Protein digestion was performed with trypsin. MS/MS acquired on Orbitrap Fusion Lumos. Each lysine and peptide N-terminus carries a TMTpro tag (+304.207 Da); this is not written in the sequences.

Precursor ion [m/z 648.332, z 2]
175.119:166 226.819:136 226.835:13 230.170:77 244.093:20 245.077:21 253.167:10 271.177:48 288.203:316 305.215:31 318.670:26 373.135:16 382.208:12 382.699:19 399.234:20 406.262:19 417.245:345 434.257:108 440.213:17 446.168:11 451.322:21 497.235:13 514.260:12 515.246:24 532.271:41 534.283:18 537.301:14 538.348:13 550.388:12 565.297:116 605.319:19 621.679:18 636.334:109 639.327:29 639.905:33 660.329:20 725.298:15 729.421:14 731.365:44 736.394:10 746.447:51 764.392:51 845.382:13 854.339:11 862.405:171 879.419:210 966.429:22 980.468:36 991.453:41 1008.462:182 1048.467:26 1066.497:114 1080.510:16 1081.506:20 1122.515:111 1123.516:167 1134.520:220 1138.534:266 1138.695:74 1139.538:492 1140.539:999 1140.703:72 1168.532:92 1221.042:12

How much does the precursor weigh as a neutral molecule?
Mass (neutral) 1294.649 Da, computed as (m/z − 1.00728) × 2.

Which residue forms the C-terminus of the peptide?
That is arginine (R).

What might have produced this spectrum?
EMAQDELR (very strong, 99%)

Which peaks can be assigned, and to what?
m/z 175.119: y1+
m/z 288.203: y2+
m/z 417.245: y3+
m/z 532.271: y4+
m/z 660.329: y5+
m/z 731.365: y6+
m/z 862.405: y7+
m/z 434.257: b1+
m/z 565.297: b2+
m/z 636.334: b3+
m/z 764.392: b4+
m/z 879.419: b5+
m/z 1008.462: b6+
m/z 271.177: y2-NH3+
m/z 399.234: y3-H2O+
m/z 514.260: y4-H2O+
m/z 515.246: y4-NH3+
m/z 845.382: y7-NH3+
m/z 406.262: a1+
m/z 537.301: a2+
m/z 736.394: a4+
m/z 980.468: a6+
m/z 639.327: precursor-H2O++
m/z 373.135: internal QDE
m/z 446.168: internal MAQD
m/z 305.215: whole tag

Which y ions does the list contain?
y1, y2, y3, y4, y5, y6 and y7.

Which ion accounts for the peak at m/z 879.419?
It is b5+ at m/z 879.419: the first 5 residues (EMAQD), charge 1+.

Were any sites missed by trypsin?
None present.

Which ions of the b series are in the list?
b1, b2, b3, b4, b5 and b6.